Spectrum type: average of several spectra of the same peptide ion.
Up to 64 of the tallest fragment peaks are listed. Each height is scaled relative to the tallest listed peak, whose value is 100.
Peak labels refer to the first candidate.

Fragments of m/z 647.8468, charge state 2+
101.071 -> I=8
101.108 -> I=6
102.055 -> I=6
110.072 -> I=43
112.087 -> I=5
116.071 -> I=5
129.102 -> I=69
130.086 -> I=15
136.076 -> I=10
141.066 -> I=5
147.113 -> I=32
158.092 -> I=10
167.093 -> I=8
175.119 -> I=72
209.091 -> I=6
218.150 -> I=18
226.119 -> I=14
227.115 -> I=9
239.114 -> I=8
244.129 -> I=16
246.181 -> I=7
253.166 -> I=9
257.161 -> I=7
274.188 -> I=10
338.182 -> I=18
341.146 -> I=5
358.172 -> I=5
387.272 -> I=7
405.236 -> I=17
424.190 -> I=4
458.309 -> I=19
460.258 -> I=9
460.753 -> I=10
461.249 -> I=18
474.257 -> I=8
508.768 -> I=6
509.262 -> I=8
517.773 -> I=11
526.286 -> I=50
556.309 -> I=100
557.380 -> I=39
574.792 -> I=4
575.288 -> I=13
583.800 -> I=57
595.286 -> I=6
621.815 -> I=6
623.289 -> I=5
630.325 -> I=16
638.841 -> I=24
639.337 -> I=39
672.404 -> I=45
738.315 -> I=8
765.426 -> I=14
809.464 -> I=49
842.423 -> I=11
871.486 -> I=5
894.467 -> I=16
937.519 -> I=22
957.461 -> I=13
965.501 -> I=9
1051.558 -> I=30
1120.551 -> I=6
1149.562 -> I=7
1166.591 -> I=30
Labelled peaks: {"y1 +R": 175.12, "y2 +V": 274.19, "y3 +I": 387.27, "y4 +A": 458.31, "y5 +V": 557.38, "y6 +D": 672.40, "y7 +H": 809.46, "y7^2+": 405.24, "y8 +Q": 937.52, "y9 +N": 1051.56, "y9^2+": 526.29, "y10 +N(deam)": 1166.59, "y10^2+": 583.80, "b2 +KN(deam)": 244.13, "b3 +N": 358.17, "b5 +QH": 623.29, "b6 +D": 738.32, "y1-NH3": 158.09, "y2-NH3": 257.16, "y8-H2O^2+": 460.26, "y8-NH3^2+": 460.75, "y9-NH3^2+": 517.77, "y10-NH3": 1149.56, "y10-H2O^2+": 574.79, "y10-NH3^2+": 575.29, "b2-H2O": 226.12, "b3-NH3": 341.15, "a1": 101.11, "a5": 595.29, "precursor-H2O^2+": 638.84, "precursor-NH3^2+": 639.34, "immonium Q": 101.07, "immonium H": 110.07, "immonium R-NH3": 112.09}
Proposed peptide: KN(deam)NQHDVAIVR, probability 99%
Mods: deamidation on N2
Formula: C54H91N19O18
Intensity explained: 60%
Protein match: 2-oxoglutarate dehydrogenase E1 component (sucA, P0AFG3)
Residues whose order the peaks leave open: none

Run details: The material is from Escherichia coli. Fragmented by HCD.